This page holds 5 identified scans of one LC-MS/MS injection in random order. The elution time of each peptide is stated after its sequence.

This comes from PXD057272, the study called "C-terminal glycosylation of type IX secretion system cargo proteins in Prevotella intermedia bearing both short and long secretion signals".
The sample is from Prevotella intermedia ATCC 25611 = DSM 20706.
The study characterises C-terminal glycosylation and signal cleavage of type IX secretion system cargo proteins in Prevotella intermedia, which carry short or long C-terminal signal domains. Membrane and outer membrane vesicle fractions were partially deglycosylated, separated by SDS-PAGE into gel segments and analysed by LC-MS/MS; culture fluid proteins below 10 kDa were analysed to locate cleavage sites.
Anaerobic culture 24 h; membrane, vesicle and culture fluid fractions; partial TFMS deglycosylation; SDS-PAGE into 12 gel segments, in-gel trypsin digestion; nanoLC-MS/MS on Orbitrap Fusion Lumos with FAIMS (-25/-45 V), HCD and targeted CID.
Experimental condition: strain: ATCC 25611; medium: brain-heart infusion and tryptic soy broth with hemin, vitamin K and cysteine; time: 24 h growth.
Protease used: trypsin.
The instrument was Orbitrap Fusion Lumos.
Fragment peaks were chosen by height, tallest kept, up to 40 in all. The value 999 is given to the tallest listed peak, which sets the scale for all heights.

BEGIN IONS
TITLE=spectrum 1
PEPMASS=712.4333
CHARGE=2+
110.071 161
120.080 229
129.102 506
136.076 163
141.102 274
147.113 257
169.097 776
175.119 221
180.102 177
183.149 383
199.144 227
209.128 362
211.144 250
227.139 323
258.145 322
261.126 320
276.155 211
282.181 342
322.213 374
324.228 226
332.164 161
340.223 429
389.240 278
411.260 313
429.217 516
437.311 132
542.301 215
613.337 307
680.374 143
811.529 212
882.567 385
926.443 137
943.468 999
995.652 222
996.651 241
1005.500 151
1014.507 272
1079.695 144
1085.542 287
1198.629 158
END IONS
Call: PALM[Oxidation]IAVPLIIEK - 99%
Annotated peaks: 147.11 y1, 276.16 y2, 389.24 y3, 811.53 y7, 882.57 y8, 995.65 y9, 169.10 b2, 282.18 b3, 429.22 b4, 542.30 b5, 613.34 b6, 129.10 y1-H2O, 258.15 y2-H2O, 141.10 a2, 324.23 internal PLI, 332.16 internal ALM[Oxidation], 437.31 internal PLII, 996.65 y9 13C
tR = 51.0 min

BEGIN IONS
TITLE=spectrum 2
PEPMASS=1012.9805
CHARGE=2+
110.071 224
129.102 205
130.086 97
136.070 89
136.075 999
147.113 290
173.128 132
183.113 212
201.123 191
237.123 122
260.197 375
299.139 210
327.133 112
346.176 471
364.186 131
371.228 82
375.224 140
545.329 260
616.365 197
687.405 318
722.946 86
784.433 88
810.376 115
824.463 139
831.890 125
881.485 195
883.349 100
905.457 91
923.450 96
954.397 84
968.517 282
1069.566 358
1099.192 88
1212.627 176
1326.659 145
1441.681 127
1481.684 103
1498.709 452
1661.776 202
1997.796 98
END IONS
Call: VTYYGDNE[Methyl]TSGHAAGLDLK - 90%
Annotated peaks: 147.11 y1, 260.20 y2, 375.22 y3, 545.33 y5, 616.37 y6, 687.41 y7, 824.46 y8, 881.49 y9, 968.52 y10, 1069.57 y11, 1212.63 y12, 1326.66 y13, 1441.68 y14, 1498.71 y15, 1661.78 y16, 201.12 b2, 364.19 b3, 129.10 y1-H2O, 130.09 y1-NH3, 1481.68 y15-NH3, 183.11 b2-H2O, 346.18 b3-H2O, 173.13 a2, 299.14 internal YY-CO, 327.13 internal YY, 110.07 imm(H), 136.08 imm(Y)
tR = 33.0 min

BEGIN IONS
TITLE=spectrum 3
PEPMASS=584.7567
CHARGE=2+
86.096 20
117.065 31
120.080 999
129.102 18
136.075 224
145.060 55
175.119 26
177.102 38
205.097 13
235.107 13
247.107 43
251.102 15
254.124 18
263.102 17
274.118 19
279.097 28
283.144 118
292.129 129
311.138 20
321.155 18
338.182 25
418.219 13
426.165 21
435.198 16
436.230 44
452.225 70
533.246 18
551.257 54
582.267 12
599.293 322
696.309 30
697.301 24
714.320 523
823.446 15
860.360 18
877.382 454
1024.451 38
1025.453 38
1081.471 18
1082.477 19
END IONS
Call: SGFYDFNRY - 99%
Annotated peaks: 338.18 y2, 452.23 y3, 599.29 y4, 714.32 y5, 877.38 y6, 1024.45 y7, 1081.47 y8, 145.06 b2, 292.13 b3, 321.16 y2-NH3, 435.20 y3-NH3, 582.27 y4-NH3, 696.31 y5-H2O, 860.36 y6-NH3, 274.12 b3-H2O, 117.07 a2, 177.10 internal GF-CO, 205.10 internal GF, 235.11 internal DF-CO, 251.10 internal YD-CO, 263.10 internal DF, 279.10 internal YD, 283.14 internal FY-CO, 311.14 internal FY, 418.22 internal FNR, 426.17 internal FYD, 533.25 internal DFNR, 120.08 imm(F), 136.08 imm(Y), 1025.45 y7 13C, 1082.48 y8 13C
tR = 38.6 min

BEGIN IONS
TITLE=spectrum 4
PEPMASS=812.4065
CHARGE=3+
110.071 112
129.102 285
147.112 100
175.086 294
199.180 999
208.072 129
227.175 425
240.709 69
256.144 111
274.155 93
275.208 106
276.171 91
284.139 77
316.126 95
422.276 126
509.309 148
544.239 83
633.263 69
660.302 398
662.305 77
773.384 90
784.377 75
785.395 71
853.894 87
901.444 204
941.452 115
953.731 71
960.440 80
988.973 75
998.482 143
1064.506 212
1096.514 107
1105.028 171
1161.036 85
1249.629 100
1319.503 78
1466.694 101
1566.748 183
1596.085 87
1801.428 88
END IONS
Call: LIVDNSNITSEGKYGAIC[Trioxidation]SFKK - 90%
Annotated peaks: 147.11 y1, 275.21 y2, 422.28 y3, 509.31 y4, 660.30 y5, 773.38 y6, 901.44 y8, 1064.51 y9, 1249.63 y11, 1566.75 y14, 1105.03 y20++, 227.18 b2, 129.10 y1-H2O, 988.97 y18-H2O++, 1096.51 y20-NH3++, 199.18 a2, 276.17 internal FK, 316.13 internal NSN
tR = 37.6 min

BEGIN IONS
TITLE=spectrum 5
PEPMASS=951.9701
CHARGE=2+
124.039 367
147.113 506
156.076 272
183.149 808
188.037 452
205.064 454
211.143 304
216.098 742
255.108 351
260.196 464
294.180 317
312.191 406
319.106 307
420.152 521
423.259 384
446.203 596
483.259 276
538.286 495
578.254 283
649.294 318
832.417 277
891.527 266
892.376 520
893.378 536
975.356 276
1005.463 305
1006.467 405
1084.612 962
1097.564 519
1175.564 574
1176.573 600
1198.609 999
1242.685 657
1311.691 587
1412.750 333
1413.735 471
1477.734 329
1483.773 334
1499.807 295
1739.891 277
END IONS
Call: GM[Oxidation]NTATLTFNNALN[Deamidated]YLK - 98%
Annotated peaks: 147.11 y1, 260.20 y2, 423.26 y3, 538.29 y4, 1097.56 y9, 1198.61 y10, 1311.69 y11, 1412.75 y12, 1483.77 y13, 205.06 b2, 319.11 b3, 420.15 b4, 255.11 b3-CH4SO
tR = 48.7 min